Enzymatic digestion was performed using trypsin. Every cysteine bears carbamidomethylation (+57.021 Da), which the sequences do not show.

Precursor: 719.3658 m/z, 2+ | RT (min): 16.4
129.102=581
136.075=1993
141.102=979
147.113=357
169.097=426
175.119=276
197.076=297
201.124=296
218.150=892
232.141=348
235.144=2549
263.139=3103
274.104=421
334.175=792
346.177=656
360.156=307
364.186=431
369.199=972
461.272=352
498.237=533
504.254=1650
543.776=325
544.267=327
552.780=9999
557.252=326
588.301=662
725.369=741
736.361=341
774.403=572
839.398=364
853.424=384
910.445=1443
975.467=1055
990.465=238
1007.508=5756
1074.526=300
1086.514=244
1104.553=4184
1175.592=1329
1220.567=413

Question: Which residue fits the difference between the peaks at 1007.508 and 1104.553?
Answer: The gap equals 97.045 and corresponds to proline (P), which has a residue mass of 97.053.

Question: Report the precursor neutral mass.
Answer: A neutral mass of 1436.717 Da follows from (m/z − 1.00728) × 2.

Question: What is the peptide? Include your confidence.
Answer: VYAPPGQNIEHGR
Confidence: 99%

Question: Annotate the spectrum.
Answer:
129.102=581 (?)
136.075=1993 (imm Y)
141.102=979 (int(AP-CO))
147.113=357 (?)
169.097=426 (int(AP))
175.119=276 (y1)
197.076=297 (?)
201.124=296 (?)
218.150=892 (?)
232.141=348 (y2)
235.144=2549 (a2)
263.139=3103 (b2)
274.104=421 (?)
334.175=792 (b3)
346.177=656 (?)
360.156=307 (?)
364.186=431 (?)
369.199=972 (y3)
461.272=352 (?)
498.237=533 (y4)
504.254=1650 (y9++)
543.776=325 (y10-H2O++)
544.267=327 (y10-NH3++)
552.780=9999 (y10++)
557.252=326 (?)
588.301=662 (y11++)
725.369=741 (y6)
736.361=341 (?)
774.403=572 (?)
839.398=364 (?)
853.424=384 (y7)
910.445=1443 (y8)
975.467=1055 (?)
990.465=238 (y9-NH3)
1007.508=5756 (y9)
1074.526=300 (?)
1086.514=244 (?)
1104.553=4184 (y10)
1175.592=1329 (y11)
1220.567=413 (?)